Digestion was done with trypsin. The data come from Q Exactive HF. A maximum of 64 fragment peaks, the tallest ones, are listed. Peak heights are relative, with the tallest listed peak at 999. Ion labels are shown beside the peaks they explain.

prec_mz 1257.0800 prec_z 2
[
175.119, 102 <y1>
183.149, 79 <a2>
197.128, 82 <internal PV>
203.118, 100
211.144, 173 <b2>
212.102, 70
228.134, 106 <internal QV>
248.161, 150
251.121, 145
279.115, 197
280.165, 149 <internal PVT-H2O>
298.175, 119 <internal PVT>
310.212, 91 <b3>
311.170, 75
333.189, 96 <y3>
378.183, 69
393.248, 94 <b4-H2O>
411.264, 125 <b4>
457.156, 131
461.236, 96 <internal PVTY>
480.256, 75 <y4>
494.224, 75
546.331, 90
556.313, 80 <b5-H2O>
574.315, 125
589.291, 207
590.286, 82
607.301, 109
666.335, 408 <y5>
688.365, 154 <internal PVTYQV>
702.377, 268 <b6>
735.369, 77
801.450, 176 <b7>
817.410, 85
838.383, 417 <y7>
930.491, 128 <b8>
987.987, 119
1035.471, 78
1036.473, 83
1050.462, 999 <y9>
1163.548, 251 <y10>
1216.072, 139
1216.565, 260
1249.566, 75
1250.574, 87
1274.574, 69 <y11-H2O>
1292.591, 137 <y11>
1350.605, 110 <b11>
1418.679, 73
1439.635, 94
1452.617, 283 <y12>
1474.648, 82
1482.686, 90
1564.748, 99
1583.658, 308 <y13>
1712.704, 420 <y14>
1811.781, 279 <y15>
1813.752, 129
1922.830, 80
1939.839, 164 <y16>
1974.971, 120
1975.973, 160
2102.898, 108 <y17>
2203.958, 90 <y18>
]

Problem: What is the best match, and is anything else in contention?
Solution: {"LPVTYQVEMC[+57.0215]ELPDGDWFSAR": 0.99}

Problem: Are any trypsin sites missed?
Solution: Zero missed sites.

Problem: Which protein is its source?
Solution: Obscurin (A0A7M7QAM3), residues 4429 to 4449; the same sequence is also encoded elsewhere (other genes: 8).

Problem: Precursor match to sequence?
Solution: The m/z should be 1257.0774 in theory, so the error is +2.1 ppm.